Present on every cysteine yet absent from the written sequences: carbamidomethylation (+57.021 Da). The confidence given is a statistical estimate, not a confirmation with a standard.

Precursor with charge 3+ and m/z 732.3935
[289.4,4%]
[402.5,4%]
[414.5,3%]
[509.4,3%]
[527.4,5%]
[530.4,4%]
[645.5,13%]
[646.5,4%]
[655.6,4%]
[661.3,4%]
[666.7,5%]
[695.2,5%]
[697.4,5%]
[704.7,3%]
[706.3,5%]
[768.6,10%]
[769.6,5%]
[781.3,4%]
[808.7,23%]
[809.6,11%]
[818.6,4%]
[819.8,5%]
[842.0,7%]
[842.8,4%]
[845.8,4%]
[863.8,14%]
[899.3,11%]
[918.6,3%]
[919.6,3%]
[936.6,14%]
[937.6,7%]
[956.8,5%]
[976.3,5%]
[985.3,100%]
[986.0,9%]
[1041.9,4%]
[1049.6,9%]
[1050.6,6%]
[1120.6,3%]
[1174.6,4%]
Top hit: IIGDASTQTDALKLPSSQPPR
Reliability: 0.90
Competing matches: none
Modifications: none | Chemical formula: C94H159N27O33 | Error: -0.3 ppm | Matched intensity: 42% | Protein match: Zinc finger MYM-type containing 4 (ZMYM4, A0A8V0YM13) | Organism: Gallus gallus | Precursor neutral mass: 2194.159 Da | Residues whose order the peaks leave open: S6-L14, P15-R21
Explained peaks: y(7) (768.6) | y(16)++ (863.8) | y(17)++ (899.3) | y(18)++ (956.8) | y(19)++ (985.3) | y(20)++ (1041.9)

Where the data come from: The origin of the sample is Gallus gallus. For digestion, trypsin was used. Mass spectrometer: LTQ Orbitrap Velos. Expect fragment mass errors of up to 0.5 m/z.